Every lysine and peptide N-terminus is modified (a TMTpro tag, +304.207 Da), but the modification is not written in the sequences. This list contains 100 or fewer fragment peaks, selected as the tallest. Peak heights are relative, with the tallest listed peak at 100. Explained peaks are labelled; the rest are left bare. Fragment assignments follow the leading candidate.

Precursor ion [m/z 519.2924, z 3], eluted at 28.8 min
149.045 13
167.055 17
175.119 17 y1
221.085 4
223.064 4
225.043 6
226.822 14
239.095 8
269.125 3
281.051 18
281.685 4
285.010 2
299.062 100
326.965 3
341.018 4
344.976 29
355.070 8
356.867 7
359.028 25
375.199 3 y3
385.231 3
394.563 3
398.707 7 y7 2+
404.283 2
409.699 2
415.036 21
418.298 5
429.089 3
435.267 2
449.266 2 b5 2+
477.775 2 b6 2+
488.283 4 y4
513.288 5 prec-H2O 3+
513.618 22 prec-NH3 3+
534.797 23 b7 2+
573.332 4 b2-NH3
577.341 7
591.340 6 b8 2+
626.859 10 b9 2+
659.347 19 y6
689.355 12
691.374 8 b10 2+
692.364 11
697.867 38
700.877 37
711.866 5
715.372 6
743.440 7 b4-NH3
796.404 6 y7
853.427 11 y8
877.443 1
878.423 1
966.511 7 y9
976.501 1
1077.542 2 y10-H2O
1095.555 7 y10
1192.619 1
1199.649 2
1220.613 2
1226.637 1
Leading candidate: REIGHGNLAER
Certainty: 99%
Also possible: nothing close
PTMs: only the fixed ones
Elemental formula: C59[13C]7H111N21[15N]2O20
Share of listed intensity explained: 28%
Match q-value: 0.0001
Protein match: Polyribonucleotide nucleotidyltransferase (pnp, Q6MMS2)
Protein positions: 402-412
Organism: Bdellovibrio bacteriovorus
Neutral mass: 1554.855 Da

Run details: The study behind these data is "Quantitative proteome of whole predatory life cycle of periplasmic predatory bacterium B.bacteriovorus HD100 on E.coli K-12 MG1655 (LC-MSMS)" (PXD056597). Taxonomy: Bdellovibrio bacteriovorus HD100. The study measures the proteome of the predatory bacterium Bdellovibrio bacteriovorus HD100 across its whole predatory life cycle on Escherichia coli K-12 MG1655 prey, sampling from 15 min to 7 h after mixing, plus attack-phase predator and prey-only controls. Each biological replicate (five in total) was TMTpro 18-plex labelled with a pooled reference, then fractionated at high pH before LC-MS/MS. Recorded for this sample: strain: HD100 and K-12 MG1655; material: cell pellet; genotype: wild type; medium: Ca/HEPES buffer. Protease: trypsin. Source instrument: Orbitrap Fusion Lumos.